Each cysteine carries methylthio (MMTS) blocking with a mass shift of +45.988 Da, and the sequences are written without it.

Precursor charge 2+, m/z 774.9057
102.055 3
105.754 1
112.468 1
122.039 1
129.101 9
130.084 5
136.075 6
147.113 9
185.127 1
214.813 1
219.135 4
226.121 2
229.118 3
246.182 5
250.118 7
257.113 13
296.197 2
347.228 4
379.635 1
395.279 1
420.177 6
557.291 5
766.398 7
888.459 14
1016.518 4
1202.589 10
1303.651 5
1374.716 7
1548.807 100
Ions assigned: {"147.113": "y1", "246.182": "y2", "347.228": "y3", "395.279": "b3", "888.459": "b7", "1016.518": "b8", "1202.589": "b10", "1303.651": "b11", "129.101": "y1-H2O", "766.398": "parent-NH3++", "1548.807": "parent", "102.055": "imm(E)", "136.075": "imm(Y)"}
Ranking:
- (+26.02)-RLVYTNDQGETVK (80%)

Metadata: The sample derives from Arabidopsis thaliana. Conditions of this sample: extract: anti-GFP immunoprecipitation. The proteins underwent trypsin digestion. MS instrument: Orbitrap Exploris 480.